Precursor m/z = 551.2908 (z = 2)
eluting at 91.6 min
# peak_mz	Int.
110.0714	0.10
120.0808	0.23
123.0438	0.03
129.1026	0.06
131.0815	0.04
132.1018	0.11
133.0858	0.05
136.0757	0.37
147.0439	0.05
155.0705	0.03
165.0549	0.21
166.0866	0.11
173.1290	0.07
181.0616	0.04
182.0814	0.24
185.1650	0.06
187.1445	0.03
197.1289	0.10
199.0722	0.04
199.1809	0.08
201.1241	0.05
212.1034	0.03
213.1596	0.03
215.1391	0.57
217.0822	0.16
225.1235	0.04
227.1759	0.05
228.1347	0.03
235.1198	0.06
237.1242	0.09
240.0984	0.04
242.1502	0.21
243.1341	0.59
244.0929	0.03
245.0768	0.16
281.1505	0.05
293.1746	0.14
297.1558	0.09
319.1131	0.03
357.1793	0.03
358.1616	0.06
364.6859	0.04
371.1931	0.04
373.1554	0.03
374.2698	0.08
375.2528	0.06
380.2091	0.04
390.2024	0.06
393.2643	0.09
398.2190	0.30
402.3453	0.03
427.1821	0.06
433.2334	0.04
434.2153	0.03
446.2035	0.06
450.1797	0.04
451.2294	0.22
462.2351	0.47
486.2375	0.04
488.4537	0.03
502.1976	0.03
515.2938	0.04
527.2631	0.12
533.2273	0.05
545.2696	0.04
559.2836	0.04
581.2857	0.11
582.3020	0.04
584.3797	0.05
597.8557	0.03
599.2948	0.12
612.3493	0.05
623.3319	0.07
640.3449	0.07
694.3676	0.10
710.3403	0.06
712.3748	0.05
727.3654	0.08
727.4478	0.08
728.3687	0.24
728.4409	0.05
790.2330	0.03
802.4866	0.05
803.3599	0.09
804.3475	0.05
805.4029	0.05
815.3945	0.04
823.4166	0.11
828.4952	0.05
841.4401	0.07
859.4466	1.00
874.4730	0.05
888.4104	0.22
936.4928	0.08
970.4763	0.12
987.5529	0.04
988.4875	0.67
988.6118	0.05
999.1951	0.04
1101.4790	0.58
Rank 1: IEFIHPQAF
Estimated probability: 99%
Modified residues: none
Chemical formula: C54H76N12O13
Calculated mass: 1100.5655 Da
Error: +1.4 ppm
Explained intensity: 45%
Bonds covered: 7 of 8
Protein: Matrix-remodeling-associated protein 5 (MXRA5, Q9NR99)
Protein positions: 139-147
Organism: Homo sapiens
Residues the ladder does not order: P6-Q7
Assignments: {"166.0866": "y1 +F", "237.1242": "y2 +A", "462.2351": "y4 +PQ", "599.2948": "y5 +H", "712.3748": "y6 +I", "859.4466": "y7 +F", "988.4875": "y8 +E", "243.1341": "b2 +IE", "390.2024": "b3 +F", "640.3449": "b5 +IH", "433.2334": "b7++ +PQ", "936.4928": "b8 +A", "970.4763": "y8-H2O", "486.2375": "y8-NH3++", "225.1235": "b2-H2O", "215.1391": "a2", "612.3493": "a5", "297.1558": "int PQA", "398.2190": "int FIH", "434.2153": "int HPQA", "527.2631": "int EFIH", "110.0714": "H immonium", "120.0808": "F immonium"}

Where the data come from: Sample: Homo sapiens. Conditions of this sample: material: primary tumor tissue (rectum); clinical group: rectum adenocarcinoma; extract: HLA class I peptides (W6/32 immunoprecipitation). Protease digestion: not performed. The peptides were measured on Orbitrap Ascend.